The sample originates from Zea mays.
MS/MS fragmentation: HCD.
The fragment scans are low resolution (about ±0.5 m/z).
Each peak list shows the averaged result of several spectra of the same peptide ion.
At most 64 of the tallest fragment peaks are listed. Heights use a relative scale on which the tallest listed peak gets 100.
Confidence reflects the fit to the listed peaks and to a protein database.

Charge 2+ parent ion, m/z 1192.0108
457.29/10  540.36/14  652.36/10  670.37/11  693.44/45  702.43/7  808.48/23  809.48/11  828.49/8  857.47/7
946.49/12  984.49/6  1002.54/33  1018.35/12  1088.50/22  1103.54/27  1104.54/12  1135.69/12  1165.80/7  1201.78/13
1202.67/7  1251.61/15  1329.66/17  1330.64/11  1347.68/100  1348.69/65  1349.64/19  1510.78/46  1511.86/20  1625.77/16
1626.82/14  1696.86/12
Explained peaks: {"693.44": "y6", "808.48": "y7", "1002.54": "y9", "1103.54": "y10", "1347.68": "y12", "1510.78": "y13", "1625.77": "y14", "1696.86": "y15", "457.29": "b5", "984.49": "y9-H2O", "1329.66": "y12-H2O", "540.36": "b6-H2O", "670.37": "b7-NH3", "809.48": "y7 isotope", "1104.54": "y10 isotope", "1348.69": "y12 isotope", "1511.86": "y13 isotope", "1626.82": "y14 isotope"}
Candidate peptides: {"NGGIDTEADYPFTGHDGTC[Carbamidomethyl]DLK": "probable"}
PTMs: carbamidomethylation on C19
Theoretical neutral mass: 2382.0070 Da
Explained intensity: 75%
Bond coverage: 9 of 21
Order not fixed by the main ion series: N1-D5, T6-E7, P11-F12, G14-H15, G17-K22